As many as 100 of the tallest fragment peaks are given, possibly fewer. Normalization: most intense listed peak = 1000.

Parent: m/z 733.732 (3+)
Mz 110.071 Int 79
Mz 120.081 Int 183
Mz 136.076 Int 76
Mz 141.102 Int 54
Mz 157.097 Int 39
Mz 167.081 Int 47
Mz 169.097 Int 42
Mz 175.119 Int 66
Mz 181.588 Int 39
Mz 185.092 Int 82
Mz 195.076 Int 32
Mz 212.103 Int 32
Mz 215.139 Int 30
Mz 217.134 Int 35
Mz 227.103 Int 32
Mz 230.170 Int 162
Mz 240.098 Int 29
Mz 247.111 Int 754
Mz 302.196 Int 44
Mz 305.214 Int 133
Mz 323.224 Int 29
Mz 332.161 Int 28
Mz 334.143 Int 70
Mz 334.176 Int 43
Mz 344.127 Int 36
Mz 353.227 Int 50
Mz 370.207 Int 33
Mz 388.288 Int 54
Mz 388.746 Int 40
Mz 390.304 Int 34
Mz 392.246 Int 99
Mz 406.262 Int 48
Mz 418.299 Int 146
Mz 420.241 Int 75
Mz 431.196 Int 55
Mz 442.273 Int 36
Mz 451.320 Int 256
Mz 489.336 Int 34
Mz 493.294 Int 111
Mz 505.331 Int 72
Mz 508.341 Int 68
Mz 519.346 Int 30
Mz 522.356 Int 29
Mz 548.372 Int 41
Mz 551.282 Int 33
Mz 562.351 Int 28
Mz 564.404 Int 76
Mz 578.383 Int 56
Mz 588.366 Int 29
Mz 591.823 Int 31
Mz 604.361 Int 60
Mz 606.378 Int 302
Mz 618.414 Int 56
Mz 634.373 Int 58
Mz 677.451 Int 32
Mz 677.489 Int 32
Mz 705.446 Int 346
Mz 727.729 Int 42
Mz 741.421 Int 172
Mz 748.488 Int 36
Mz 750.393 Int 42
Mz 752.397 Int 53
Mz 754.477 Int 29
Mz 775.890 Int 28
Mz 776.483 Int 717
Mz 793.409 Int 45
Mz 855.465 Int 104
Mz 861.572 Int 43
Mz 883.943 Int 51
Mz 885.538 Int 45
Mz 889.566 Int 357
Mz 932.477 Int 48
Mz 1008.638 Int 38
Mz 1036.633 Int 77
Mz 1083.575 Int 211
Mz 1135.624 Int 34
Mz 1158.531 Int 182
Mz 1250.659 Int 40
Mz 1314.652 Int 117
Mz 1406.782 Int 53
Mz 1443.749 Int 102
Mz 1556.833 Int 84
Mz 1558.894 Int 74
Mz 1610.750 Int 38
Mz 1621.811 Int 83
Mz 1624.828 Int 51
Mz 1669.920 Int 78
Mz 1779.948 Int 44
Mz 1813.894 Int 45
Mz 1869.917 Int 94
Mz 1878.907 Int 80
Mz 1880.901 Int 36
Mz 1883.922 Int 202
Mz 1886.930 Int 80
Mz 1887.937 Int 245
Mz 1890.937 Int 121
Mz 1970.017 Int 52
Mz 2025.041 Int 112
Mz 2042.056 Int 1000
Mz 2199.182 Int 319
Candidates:
#1 [TMTpro]-DMLEASILDTYLGK[TMTpro], carrying a sodium ion in place of a proton (+21.982 Da) at an undetermined site (tentative, 40%)
#2 [TMTpro]-STLVAHM[Oxidation]YTHTGEK[TMTpro] (speculative, 5%)
Another sequence also explains some of the peaks.
Observed mass: 2198.174 Da
Ions assigned (best match): 451.320 is y_1; 508.341 is y_2; 885.538 is y_5; 1135.624 is y_7; 1406.782 is y_10; 1779.948 is y_13; 420.241 is b_1; 551.282 is b_2; 793.409 is b_4; 1314.652 is b_9; 392.246 is a_1; 727.729 is p-18^3; 2199.182 is p; 136.076 is Imm-Y; 305.214 is cleaved tag

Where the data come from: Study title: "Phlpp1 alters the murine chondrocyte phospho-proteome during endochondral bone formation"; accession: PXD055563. The sample was sourced from Mus musculus. The sample: material: chondrocytes; extract: total protein (unenriched); fraction: 07. The peptides come from proteins digested with trypsin. The instrument used was Orbitrap Fusion Lumos.